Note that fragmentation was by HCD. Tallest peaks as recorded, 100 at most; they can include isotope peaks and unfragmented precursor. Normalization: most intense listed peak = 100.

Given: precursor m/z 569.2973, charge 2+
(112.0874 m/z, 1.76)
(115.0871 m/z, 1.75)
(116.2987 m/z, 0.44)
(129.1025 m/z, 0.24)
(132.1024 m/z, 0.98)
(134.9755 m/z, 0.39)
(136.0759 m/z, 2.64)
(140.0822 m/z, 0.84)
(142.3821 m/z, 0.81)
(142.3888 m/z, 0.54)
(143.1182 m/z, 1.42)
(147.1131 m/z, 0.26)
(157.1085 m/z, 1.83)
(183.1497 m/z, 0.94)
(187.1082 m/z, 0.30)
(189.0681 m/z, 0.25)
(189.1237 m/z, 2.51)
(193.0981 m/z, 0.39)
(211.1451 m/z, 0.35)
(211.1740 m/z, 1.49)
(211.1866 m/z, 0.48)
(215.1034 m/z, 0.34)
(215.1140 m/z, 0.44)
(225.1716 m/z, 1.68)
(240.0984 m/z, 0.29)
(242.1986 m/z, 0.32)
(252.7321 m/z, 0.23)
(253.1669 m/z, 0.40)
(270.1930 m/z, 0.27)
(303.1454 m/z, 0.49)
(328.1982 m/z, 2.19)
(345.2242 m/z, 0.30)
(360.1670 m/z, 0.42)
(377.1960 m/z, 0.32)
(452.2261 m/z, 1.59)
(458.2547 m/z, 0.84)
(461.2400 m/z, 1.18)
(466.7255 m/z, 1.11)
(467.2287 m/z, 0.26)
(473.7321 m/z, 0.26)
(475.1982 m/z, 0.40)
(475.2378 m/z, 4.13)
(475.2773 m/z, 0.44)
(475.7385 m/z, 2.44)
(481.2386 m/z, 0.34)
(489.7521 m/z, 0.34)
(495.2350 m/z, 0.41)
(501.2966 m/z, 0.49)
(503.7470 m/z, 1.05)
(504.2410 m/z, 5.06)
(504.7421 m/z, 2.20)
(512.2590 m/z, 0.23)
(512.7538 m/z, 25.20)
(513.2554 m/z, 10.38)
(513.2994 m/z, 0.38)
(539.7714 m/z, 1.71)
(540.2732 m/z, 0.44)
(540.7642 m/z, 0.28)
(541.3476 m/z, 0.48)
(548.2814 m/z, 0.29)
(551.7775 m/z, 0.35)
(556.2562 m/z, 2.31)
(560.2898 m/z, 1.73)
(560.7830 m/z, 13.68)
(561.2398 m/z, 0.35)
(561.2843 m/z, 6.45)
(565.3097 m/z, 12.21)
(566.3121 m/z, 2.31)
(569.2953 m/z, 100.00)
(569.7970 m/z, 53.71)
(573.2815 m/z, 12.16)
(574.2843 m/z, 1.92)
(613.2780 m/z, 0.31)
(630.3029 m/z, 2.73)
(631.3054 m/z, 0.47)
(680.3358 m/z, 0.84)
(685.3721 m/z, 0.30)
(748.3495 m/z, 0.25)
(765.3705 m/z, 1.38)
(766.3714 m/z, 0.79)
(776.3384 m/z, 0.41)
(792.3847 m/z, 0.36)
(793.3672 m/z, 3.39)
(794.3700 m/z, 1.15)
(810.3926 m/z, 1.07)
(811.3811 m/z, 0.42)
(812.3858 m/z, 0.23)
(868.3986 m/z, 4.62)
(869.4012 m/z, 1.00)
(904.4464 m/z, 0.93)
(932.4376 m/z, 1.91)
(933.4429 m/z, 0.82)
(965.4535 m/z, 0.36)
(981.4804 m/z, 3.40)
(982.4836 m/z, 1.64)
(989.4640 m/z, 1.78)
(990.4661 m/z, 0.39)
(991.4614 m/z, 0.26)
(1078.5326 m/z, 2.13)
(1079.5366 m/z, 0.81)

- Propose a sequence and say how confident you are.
  RLGMDGYRGI [0.99]

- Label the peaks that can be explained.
  immonium R-NH3 at 112.0874, y1 at 132.1024, immonium Y at 136.0759, internal GM at 189.0681, y2 at 189.1237, a2 at 242.1986, b2-NH3 at 253.1669, b2 at 270.1930, y3-NH3 at 328.1982, y3 at 345.2242, internal GYR at 377.1960, b4 at 458.2547, b8-NH3++ at 466.7255, b8-NH3++ isotope at 467.2287, b8++ at 475.2378, b8++ isotope at 475.7385, b9-NH3++ at 495.2350, b9++ at 503.7470, y5-NH3 at 548.2814, b5-NH3 at 556.2562, parent-H2O++ at 560.2898, parent-NH3++ at 560.7830, parent-NH3++ isotope at 561.2843, y5 at 565.3097, y5 isotope at 566.3121, parent++ at 569.2953, parent++ isotope at 569.7970, b5 at 573.2815, b5 isotope at 574.2843, b6-NH3 at 613.2780, b6 at 630.3029, b6 isotope at 631.3054, y6 at 680.3358, a7 at 765.3705, a7 isotope at 766.3714, b7-NH3 at 776.3384, b7 at 793.3672, b7 isotope at 794.3700, y7 at 811.3811, y7 isotope at 812.3858, y8 at 868.3986, y8 isotope at 869.4012, b8-NH3 at 932.4376, b8-NH3 isotope at 933.4429, y9 at 981.4804, y9 isotope at 982.4836, b9-NH3 at 989.4640, b9-NH3 isotope at 990.4661, b9-NH3 2nd isotope at 991.4614

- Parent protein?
  Lysozyme C (LYZ, P61626), residues 32 to 41.

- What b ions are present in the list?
  b2, b4, b5, b6, b7, b8 and b9.

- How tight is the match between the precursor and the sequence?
  m/z calculated: 569.2953. Resulting error: +3.5 ppm.

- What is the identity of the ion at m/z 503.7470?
  That's b9++ at m/z 503.7470, in other words the first 9 residues (RLGMDGYRG), charge 2+.